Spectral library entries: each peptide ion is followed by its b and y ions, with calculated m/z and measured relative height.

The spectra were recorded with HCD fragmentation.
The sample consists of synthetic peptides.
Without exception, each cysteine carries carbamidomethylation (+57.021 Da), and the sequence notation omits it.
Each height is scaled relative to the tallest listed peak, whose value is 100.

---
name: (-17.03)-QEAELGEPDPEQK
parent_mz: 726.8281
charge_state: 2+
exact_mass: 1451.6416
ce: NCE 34
masses: [147.113,241.082,275.171,312.119,357.177,404.214,441.162,501.267,554.246,611.267,616.294,713.346,842.389,899.411,1012.495]
heights: [5,8,14,37,2,3,38,100,5,4,4,59,4,32,10]
ann: ["y(1)","b(2)","y(2)","b(3)","y(6)^2+","y(3)","b(4)","y(4)","b(5)","b(6)","y(5)","y(6)","y(7)","y(8)","y(9)"]

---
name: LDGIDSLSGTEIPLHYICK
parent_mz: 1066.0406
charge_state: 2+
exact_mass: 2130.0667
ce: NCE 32
masses: [147.113,229.118,286.140,307.143,399.224,420.228,514.251,583.291,601.283,714.367,720.350,801.399,809.419,833.434,858.420,866.932,930.487,951.985,1043.571,1088.511,1172.613,1201.595,1273.661,1330.682,1417.714,1530.798,1548.790,1617.830,1732.857]
heights: [5,15,59,34,7,17,11,38,12,5,31,5,3,4,3,3,100,4,13,3,10,3,9,27,45,7,3,8,10]
ann: ["y(1)","b(2)","b(3)","y(2)","b(4)","y(3)","b(5)","y(4)","b(6)","b(7)","y(5)","b(8)","y(14)^2+","y(6)","b(9)","y(15)^2+","y(7)","y(17)^2+","y(8)","b(11)","y(9)","b(12)","y(10)","y(11)","y(12)","y(13)","b(15)","y(14)","y(15)"]